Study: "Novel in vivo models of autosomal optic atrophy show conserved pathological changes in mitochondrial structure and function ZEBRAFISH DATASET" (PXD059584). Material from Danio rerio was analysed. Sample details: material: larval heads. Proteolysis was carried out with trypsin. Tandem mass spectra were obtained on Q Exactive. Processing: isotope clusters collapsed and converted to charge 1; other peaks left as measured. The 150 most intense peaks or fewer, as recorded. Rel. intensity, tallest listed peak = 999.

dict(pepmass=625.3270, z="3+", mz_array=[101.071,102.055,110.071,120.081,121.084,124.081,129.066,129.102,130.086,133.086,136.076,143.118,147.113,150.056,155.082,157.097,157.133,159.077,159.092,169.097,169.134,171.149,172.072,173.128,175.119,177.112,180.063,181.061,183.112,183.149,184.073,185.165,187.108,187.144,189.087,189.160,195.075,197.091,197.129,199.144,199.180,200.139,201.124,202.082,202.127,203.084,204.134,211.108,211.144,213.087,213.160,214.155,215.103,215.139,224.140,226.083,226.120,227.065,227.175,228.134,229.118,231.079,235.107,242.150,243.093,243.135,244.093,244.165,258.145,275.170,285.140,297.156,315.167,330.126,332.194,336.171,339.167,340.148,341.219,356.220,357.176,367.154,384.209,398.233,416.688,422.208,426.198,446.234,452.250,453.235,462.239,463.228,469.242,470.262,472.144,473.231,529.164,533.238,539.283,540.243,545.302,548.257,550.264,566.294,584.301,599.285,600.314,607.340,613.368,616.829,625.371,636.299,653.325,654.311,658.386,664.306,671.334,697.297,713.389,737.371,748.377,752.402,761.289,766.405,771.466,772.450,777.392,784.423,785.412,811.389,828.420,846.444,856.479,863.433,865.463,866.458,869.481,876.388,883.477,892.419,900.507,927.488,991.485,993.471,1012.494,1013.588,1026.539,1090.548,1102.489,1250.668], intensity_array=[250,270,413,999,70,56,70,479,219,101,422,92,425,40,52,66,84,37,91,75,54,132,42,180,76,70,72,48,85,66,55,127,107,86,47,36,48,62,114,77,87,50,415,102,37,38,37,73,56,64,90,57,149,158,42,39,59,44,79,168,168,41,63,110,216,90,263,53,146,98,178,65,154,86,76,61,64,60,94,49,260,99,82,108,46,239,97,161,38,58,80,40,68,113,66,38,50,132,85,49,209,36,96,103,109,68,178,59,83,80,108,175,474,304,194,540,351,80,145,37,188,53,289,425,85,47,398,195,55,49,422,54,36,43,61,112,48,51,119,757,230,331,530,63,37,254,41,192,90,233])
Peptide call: QDLLNSLVVDLNQM(+15.99)QK
Confidence: almost certain
Modifications: oxidation on M14 | Elemental formula: C79H136N22O28S | Calculated monoisotopic mass: 1872.9615 Da | Precursor mass error: -1.2 ppm | Share of listed intensity explained: 43% | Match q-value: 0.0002 | Species: Danio rerio | Residues whose order the peaks leave open: Q1-D2
Ion assignments:
| m/z | ion |
|---|---|
| 147.113 | y1 |
| 275.170 | y2 |
| 422.208 | y3 |
| 550.264 | y4 |
| 664.306 | y5 |
| 777.392 | y6 |
| 892.419 | y7 |
| 991.485 | y8 |
| 1090.548 | y9 |
| 244.093 | b2 |
| 357.176 | b3 |
| 470.262 | b4 |
| 584.301 | b5 |
| 671.334 | b6 |
| 784.423 | b7 |
| 883.477 | b8 |
| 129.102 | y1-H2O |
| 130.086 | y1-NH3 |
| 258.145 | y2-NH3 |
| 533.238 | y4-NH3 |
| 713.389 | y6-CH4SO |
| 828.420 | y7-CH4SO |
| 927.488 | y8-CH4SO |
| 226.083 | b2-H2O |
| 227.065 | b2-NH3 |
| 339.167 | b3-H2O |
| 340.148 | b3-NH3 |
| 452.250 | b4-H2O |
| 453.235 | b4-NH3 |
| 566.294 | b5-H2O |
| 653.325 | b6-H2O |
| 654.311 | b6-NH3 |
| 766.405 | b7-H2O |
| 866.458 | b8-NH3 |
| 101.071 | a1 |
| 297.156 | int LNS-H2O |
| 315.167 | int LNS |
| 341.219 | int LLN |